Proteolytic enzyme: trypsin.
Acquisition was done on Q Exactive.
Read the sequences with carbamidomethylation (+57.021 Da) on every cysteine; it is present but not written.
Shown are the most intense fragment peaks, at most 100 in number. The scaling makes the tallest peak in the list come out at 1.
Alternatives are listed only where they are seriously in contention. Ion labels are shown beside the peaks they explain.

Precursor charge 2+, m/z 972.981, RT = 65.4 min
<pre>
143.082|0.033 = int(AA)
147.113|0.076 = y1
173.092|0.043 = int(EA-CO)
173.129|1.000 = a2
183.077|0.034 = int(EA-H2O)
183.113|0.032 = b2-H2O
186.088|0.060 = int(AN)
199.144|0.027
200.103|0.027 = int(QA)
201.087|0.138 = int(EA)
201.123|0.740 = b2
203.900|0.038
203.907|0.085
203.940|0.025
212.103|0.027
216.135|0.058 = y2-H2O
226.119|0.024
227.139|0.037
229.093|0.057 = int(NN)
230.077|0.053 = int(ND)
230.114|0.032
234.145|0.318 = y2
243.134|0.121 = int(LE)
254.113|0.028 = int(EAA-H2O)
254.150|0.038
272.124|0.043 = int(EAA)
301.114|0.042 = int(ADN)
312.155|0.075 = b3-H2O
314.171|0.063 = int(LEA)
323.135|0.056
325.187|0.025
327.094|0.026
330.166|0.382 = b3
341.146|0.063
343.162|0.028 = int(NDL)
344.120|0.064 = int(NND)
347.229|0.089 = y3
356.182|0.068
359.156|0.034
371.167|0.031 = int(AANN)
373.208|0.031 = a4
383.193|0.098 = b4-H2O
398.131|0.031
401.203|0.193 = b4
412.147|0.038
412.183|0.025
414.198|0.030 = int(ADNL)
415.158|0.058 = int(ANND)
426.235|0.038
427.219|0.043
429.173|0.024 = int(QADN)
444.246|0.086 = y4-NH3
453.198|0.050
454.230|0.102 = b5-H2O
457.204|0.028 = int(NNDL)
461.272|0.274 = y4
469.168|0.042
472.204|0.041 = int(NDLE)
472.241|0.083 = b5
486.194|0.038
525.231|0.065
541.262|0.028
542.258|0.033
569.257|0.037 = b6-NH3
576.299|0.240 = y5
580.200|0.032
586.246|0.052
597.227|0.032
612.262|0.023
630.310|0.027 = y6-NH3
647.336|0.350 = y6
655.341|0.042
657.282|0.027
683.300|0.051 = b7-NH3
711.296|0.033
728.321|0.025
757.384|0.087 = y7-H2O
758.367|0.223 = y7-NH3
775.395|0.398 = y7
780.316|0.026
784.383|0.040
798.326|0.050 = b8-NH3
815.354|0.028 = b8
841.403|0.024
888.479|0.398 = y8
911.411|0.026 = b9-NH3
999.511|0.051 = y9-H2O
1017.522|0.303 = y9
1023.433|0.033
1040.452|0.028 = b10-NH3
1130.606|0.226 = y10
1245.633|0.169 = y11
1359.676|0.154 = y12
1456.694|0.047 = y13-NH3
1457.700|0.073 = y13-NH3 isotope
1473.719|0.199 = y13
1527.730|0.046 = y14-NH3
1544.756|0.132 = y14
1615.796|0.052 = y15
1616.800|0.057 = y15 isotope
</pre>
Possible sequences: {"SLEAANNDLEIQADNLSK": "99%"}
Mods: none; Elemental formula: C80H133N23O33; Bonds covered: 16 of 17; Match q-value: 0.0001